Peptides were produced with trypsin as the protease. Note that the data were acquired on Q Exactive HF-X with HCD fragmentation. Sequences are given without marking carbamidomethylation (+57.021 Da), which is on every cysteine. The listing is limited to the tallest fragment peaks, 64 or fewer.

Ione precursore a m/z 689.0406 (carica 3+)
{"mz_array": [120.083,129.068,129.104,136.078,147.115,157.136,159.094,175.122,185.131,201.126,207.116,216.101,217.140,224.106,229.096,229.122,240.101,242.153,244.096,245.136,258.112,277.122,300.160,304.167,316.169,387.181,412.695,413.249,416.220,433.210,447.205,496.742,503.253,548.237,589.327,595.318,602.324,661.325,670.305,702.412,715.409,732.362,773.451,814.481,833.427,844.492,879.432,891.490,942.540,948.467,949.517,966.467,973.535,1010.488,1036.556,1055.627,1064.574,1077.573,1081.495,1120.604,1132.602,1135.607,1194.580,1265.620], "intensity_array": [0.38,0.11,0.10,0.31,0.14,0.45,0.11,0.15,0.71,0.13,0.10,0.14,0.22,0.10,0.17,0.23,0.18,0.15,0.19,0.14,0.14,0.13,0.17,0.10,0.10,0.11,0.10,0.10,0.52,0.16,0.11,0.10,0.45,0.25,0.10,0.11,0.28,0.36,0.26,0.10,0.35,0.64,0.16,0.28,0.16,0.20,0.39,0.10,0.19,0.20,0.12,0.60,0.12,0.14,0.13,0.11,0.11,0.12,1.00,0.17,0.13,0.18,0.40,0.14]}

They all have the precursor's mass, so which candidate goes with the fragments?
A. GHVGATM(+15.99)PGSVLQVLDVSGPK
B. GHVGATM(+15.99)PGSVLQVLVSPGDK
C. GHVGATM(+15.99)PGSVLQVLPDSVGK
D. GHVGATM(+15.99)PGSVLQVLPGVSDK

B (GHVGATM(+15.99)PGSVLQVLVSPGDK). b and y ions that find a matching peak: 9 for A, 11 for B, 9 for C and 9 for D.

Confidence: 0.99
Fragment matches: 129.104 y1-H2O; 147.115 y1; 412.695 b9 2+; 416.220 y4; 447.205 b10-H2O 2+; 496.742 b11-H2O 2+; 503.253 y5; 602.324 y6; 670.305 b7; 715.409 y7; 814.481 y8; 942.540 y9; 1010.488 b11; 1055.627 y10
Likely also present: EQFEAALAEIEK [z=2] - 258.112 b2; 589.327 y5; 702.412 y6; 773.451 y7; 844.492 y8; 973.535 y9; 1120.604 y10